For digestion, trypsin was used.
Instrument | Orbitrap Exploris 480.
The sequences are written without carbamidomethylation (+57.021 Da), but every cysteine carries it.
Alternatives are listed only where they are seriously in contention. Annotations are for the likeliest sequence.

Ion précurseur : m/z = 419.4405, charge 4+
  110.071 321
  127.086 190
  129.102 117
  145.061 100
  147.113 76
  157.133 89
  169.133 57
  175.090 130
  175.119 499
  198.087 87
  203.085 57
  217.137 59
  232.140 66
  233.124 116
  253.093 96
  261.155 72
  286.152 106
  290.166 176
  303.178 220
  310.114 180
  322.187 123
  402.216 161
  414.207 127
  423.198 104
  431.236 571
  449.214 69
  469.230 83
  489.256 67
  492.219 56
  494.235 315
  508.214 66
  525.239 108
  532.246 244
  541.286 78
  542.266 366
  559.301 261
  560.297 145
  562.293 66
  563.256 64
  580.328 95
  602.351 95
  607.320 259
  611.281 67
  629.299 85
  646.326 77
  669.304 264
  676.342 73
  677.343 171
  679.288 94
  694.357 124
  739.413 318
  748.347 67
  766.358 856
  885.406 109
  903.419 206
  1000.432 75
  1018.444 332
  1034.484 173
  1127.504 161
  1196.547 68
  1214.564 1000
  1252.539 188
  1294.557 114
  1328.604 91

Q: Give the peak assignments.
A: H immonium at 110.071; b2 at 145.061; internal-AM-CO at 175.090; y1 at 175.119; b3-H2O at 198.087; internal-AM at 203.085; y2 at 232.140; internal-DH at 253.093; internal-PVDH at 449.214; y6 at 532.246; y7 at 669.304; y8-H2O at 748.347; y8 at 766.358; y9-H2O at 885.406; y9 at 903.419; y10-H2O at 1000.432; y10 at 1018.444; y12-H2O at 1196.547; y12 at 1214.564; y13 at 1328.604

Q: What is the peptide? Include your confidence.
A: GSAMNPVDHPHGGGEGR
Assignment confidence: almost certain, 99%

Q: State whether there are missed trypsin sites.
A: There are none.

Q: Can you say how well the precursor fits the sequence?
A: With a calculated m/z of 419.4405, the error comes to 0.0 ppm.

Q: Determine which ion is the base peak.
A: Identity of m/z 1214.564: y12 - the last 12 residues (PVDHPHGGGEGR), charge 1+.

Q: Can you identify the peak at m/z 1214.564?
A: The peak at m/z 1214.564 is assigned to y12, which represents the last 12 residues (PVDHPHGGGEGR), charge 1+.